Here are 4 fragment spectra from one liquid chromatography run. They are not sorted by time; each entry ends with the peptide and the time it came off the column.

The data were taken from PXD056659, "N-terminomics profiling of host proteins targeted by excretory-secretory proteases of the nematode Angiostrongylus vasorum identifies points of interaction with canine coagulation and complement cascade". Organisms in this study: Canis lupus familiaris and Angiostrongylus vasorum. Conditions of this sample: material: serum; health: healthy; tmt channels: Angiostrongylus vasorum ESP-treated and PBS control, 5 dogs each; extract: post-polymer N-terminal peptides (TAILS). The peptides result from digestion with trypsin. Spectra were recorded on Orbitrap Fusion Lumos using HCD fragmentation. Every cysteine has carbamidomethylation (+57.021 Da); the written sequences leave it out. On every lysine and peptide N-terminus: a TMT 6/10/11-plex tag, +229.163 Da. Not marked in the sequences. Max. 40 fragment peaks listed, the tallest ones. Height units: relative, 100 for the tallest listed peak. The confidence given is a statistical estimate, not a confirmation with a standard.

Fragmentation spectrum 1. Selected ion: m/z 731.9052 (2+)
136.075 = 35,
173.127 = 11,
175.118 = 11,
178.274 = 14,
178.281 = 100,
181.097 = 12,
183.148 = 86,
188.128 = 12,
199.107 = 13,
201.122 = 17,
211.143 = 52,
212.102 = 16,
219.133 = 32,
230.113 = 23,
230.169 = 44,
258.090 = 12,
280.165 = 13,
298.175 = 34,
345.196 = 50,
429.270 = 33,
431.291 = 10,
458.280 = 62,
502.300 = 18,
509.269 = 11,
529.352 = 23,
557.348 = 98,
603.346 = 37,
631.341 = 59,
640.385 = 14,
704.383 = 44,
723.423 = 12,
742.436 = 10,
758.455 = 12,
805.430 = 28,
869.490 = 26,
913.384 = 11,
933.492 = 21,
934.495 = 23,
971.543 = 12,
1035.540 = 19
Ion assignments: 219.133 y2 +SL, 429.270 y4 +PL, 345.196 b1 +D, 458.280 b2 +I, 557.348 b3 +V, 704.383 b4 +M[Oxidation], 805.430 b5 +T, 933.492 b6 +Q, 201.122 y2-H2O, 640.385 b4-CH4SO, 869.490 b6-CH4SO, 529.352 a3, 280.165 internal-PLS-H2O, 298.175 internal-PLS, 230.169 intact tag, 934.495 b6+i
Sequence: DIVM[Oxidation]TQTPLSL [almost certain, 99%]
Eluted at 104.4 min

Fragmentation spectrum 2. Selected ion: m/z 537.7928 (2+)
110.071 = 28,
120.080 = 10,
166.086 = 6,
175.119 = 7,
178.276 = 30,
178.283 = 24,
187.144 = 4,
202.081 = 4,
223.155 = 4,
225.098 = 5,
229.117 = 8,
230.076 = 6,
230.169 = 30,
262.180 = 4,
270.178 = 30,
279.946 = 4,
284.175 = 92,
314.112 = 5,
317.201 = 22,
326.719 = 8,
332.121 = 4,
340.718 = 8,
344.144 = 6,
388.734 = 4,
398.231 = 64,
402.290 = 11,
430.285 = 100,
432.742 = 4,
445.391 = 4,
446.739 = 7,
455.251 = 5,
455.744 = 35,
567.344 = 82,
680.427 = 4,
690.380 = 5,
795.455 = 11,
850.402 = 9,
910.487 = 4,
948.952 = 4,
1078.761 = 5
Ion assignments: 166.086 y1 +F, 317.201 b1 +S, 430.285 b2 +L, 567.344 b3 +H, 680.427 b4 +L, 340.718 b4^2, 795.455 b5 +D, 398.231 b5^2, 455.251 b6^2 +N, 446.739 b6-NH3^2, 402.290 a2, 202.081 internal-DN-CO, 229.117 internal-LD, 230.076 internal-DN, 110.071 immonium H, 120.080 immonium F, 230.169 intact tag
Sequence: SLHLDNF [almost certain, 98%]
Eluted at 75.8 min

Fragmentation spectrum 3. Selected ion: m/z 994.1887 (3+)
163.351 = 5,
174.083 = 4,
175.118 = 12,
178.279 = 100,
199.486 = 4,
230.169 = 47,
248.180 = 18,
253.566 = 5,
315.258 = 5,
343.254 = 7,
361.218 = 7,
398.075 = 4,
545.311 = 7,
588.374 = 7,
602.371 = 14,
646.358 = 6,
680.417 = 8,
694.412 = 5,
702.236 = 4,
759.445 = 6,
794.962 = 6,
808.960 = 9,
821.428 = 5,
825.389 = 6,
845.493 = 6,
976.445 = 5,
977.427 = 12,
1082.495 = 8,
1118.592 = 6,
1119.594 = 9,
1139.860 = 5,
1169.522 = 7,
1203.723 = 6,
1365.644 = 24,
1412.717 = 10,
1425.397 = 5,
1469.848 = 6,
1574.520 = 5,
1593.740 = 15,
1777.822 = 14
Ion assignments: 175.118 y1 +R, 825.389 y6, 1082.495 y8 +QE, 1169.522 y9 +S, 1365.644 y11 +PV, 1593.740 y13 +PM, 1777.822 y15 +PS, 343.254 b1 +I, 545.311 b3 +SD, 646.358 b4 +T, 759.445 b5 +L, 1203.723 b7 +SK, 602.371 b7^2, 694.412 b9^2 +PS, 315.258 a1, 230.169 intact tag
Sequence: ISDTLSKPSPMPVSQECFETLR [almost certain, 99%]
Eluted at 88.6 min

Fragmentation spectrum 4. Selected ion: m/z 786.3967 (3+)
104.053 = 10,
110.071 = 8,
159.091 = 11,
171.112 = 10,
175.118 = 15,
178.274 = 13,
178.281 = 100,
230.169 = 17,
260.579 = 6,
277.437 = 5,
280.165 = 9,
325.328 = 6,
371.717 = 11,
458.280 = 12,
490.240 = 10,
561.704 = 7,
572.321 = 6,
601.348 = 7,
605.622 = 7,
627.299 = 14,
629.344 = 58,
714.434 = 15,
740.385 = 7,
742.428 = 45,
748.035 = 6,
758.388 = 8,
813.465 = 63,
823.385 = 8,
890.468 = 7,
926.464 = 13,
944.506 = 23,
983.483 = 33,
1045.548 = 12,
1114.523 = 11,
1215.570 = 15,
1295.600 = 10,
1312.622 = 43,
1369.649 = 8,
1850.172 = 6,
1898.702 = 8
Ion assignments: 175.118 y1 +R, 490.240 y3 +WE, 627.299 y4 +H, 740.385 y5 +L, 926.464 y6 +W, 983.483 y7 +G, 1114.523 y8 +M, 1215.570 y9 +T, 1312.622 y10 +P, 458.280 b2 +LD, 572.321 b3 +N, 629.344 b4 +G, 742.428 b5 +L, 813.465 b6 +A, 944.506 b7 +M, 1045.548 b8 +T, 1295.600 y10-NH3, 601.348 a4, 714.434 a5, 171.112 internal-GL, 104.053 immonium M, 110.071 immonium H, 159.091 immonium W, 230.169 intact tag
Sequence: LDNGLAMTPTMGWLHWER [almost certain, 99%]
Eluted at 111.3 min